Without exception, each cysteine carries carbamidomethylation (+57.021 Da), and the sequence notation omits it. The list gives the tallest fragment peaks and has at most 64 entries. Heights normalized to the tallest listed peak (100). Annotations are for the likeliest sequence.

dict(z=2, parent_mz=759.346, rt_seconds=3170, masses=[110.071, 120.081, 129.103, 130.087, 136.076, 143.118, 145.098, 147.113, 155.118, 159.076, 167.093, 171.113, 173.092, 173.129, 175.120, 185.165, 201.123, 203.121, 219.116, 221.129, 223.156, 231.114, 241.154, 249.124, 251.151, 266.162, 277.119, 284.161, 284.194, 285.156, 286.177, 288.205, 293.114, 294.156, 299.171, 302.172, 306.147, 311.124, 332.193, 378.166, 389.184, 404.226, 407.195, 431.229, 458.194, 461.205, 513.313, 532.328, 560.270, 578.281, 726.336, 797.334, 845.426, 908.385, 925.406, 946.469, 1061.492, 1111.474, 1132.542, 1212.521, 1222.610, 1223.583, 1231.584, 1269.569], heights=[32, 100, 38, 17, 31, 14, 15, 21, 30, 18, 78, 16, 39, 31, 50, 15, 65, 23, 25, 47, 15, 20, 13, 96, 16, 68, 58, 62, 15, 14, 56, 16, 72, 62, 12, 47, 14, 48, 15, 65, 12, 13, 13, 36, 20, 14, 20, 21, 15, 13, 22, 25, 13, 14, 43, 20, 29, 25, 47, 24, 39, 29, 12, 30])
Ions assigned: {"120.08": "F immonium", "175.12": "y1", "925.41": "y7", "136.08": "Y immonium", "797.33": "y6", "1111.47": "y8", "1212.52": "y9", "159.08": "b2", "306.15": "b3", "908.39": "y7-NH3", "404.23": "y3", "407.20": "b4", "389.18": "b4-H2O"}
Peptide matches: {"TGFTWQDDYTQR": "very strong, 99%"}
Modified residues: none
Calculated mass: 1516.6583 Da
Bonds covered: 7 of 11
Source protein: Receptor-type tyrosine-protein phosphatase N2 (Ptprn2, P80560)
Protein's organism: Mus musculus
Order taken from the database: T1-G2, D7-Y9, T10-Q11

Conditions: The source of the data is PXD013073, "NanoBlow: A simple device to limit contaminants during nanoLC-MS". The biological source of the sample is Mus musculus. The study tests a simple gas-curtain device (NanoBlow) that keeps contaminant ions out of the mass spectrometer inlet during nanoLC-MS. A mouse brain tryptic digest was injected repeatedly at two peptide loads to follow contaminant build-up and peptide identifications over many injections. Whole mouse brain lysed in SDC, reduced/alkylated, trypsin digested, HLB-SPE cleanup; Easy-nLC 1000 with 7 cm C18-AQ column, 12 or 120 min gradients, Q Exactive positive mode, top-15 DDA HCD. Recorded for this sample: material: brain tryptic digest; dose: 100 ng peptide injected. The protein sample was treated with trypsin for digestion. MS2 spectra: HCD, acquired on Q Exactive.